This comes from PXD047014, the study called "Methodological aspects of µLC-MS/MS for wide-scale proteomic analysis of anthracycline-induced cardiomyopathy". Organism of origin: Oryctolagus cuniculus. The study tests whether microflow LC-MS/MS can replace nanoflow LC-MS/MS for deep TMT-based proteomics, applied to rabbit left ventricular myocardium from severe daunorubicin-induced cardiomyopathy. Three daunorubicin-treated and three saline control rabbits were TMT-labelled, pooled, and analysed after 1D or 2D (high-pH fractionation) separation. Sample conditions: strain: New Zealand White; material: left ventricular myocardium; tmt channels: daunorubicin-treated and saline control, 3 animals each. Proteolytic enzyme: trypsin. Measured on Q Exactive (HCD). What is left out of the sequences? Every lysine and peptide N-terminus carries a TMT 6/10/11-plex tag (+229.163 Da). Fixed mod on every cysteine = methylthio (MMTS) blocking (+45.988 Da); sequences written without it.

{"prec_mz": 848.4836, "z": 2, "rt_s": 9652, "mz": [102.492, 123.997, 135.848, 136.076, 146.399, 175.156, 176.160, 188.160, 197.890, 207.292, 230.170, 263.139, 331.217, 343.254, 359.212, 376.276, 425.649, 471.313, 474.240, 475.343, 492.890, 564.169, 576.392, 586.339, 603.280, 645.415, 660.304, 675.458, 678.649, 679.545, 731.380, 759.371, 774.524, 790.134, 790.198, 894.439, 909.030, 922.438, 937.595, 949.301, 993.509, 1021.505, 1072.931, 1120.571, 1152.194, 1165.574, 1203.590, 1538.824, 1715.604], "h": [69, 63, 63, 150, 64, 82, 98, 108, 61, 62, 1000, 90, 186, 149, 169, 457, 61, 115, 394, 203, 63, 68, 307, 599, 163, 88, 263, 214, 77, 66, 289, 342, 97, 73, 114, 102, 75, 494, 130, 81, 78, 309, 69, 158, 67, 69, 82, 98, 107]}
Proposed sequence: EDEGVYVVTVK
Confidence: 0.99
Could also be: none
PTMs: only the fixed ones; Molecular formula: C71[13C]8H128N14[15N]2O24; Theoretical neutral mass: 1694.9496 Da; Error: +1.8 ppm; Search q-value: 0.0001; Precursor neutral mass: 1694.953 Da; Residues whose order the peaks leave open: none
Peak labels:
| m/z | ion |
|---|---|
| 230.170 | tag ion |
| 922.438 | b6 |
| 376.276 | y1 |
| 474.240 | b2 |
| 759.371 | b5 |
| 1021.505 | b7 |
| 576.392 | y3 |
| 731.380 | a5 |
| 660.304 | b4 |
| 675.458 | y4 |
| 475.343 | y2 |
| 331.217 | a1 |
| 359.212 | b1 |
| 603.280 | b3 |
| 1120.571 | b8 |
| 136.076 | imm(Y) |
| 937.595 | y6 |
| 894.439 | a6 |
| 774.524 | y5 |
| 263.139 | internal VY |
| 993.509 | a7 |